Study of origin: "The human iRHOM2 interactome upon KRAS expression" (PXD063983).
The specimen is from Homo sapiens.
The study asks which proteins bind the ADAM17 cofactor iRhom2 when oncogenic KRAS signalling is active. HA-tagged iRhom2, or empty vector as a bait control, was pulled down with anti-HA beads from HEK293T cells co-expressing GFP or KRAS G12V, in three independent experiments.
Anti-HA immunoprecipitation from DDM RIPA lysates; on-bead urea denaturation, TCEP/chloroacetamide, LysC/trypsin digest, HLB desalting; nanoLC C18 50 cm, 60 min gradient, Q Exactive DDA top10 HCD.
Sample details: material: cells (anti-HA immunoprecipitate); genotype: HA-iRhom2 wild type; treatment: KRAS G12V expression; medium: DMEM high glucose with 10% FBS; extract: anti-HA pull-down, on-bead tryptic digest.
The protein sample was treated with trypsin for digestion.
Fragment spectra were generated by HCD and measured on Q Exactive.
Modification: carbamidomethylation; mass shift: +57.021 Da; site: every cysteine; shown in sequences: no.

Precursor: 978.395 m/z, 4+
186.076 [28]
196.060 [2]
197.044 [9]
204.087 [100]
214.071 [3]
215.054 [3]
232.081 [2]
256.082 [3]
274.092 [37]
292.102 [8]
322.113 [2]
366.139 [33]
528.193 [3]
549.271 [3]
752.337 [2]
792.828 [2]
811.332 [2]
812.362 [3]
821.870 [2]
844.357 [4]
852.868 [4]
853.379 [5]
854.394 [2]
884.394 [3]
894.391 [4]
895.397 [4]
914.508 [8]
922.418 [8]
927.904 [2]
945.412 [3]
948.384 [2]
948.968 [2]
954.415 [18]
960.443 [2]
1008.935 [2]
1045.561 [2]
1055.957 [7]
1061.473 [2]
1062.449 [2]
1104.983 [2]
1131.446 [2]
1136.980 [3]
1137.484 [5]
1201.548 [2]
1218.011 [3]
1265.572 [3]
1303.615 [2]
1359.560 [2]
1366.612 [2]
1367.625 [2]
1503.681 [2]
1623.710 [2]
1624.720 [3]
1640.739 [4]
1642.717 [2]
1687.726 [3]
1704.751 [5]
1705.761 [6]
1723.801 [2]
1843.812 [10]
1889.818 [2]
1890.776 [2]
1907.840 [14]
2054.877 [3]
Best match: SNHTGFLHM(+15.99)DCEIK carrying about 2206 Da of N-glycan of unsettled composition (prob. 90%)
Peaks accounted for: y4 at 549.27; y6 at 811.33; y7 at 948.38; y8 at 1061.47; y10 at 1265.57; y11 at 1366.61; y12 at 1503.68; y12++ at 752.34; y7-CH4SO at 884.39; b3-NH3 at 322.11; ox HexNAc-H2O at 186.08; ox HexNAc at 204.09; ox NeuAc-H2O at 274.09; ox NeuAc at 292.10; ox HexHexNAc at 366.14; ox Hex2HexNAc at 528.19; Y0++ at 852.87; Y1++ at 954.42; Y2++ at 1055.96; Y3++ at 1136.98; Y4++ at 1218.01; Y0 at 1704.75; Y1 at 1907.84; Y3++ isotope at 1137.48; y11 isotope at 1367.63; Y0 isotope at 1705.76